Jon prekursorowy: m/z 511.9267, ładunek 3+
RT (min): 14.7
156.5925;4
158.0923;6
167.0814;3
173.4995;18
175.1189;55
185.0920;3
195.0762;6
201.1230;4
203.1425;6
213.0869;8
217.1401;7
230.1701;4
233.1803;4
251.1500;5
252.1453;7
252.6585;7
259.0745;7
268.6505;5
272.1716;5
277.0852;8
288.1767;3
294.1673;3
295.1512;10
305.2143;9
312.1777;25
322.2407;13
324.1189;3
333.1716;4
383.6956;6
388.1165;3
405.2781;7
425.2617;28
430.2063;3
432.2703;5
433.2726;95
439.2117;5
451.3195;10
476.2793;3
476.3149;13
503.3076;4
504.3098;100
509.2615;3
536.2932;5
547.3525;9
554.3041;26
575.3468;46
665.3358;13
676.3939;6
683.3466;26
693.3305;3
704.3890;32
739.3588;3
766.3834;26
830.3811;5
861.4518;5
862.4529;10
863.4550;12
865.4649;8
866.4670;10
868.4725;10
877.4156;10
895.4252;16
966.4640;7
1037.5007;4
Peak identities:
156.5925 → y2 2+
158.0923 → y1-NH3
175.1189 → y1
251.1500 → int. LH
259.0745 → int. EM[Oxidation]-H2O
268.6505 → y4-H2O 2+
277.0852 → int. EM[Oxidation]
294.1673 → y2-H2O
295.1512 → y2-NH3
305.2143 → cleaved tag
312.1777 → y2
333.1716 → y5-H2O 2+
405.2781 → a1
425.2617 → y3
433.2726 → b1
476.3149 → a2
504.3098 → b2
536.2932 → y4-H2O
547.3525 → a3
554.3041 → y4
575.3468 → b3
665.3358 → y5-H2O
676.3939 → a4
683.3466 → y5
704.3890 → b4
766.3834 → y6-CH4SO
830.3811 → y6
895.4252 → y7-CH4SO
966.4640 → y8-CH4SO
1037.5007 → y9-CH4SO
ID: [TMTpro]-QAAEM[Oxidation]EELHR (0.99)
Molecular formula: C57[13C]7H105N17[15N]2O22S
Error: +0.3 ppm
Share of listed intensity explained: 74%
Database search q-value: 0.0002

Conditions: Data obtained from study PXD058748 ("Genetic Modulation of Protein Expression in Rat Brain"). The biological source of the sample is Rattus norvegicus. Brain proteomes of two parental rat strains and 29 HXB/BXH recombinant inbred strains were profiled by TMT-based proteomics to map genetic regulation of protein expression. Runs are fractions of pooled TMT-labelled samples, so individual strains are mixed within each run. Sample details: material: whole brain. The digesting enzyme was trypsin. Tandem mass spectra were obtained on Orbitrap Fusion by means of HCD fragmentation.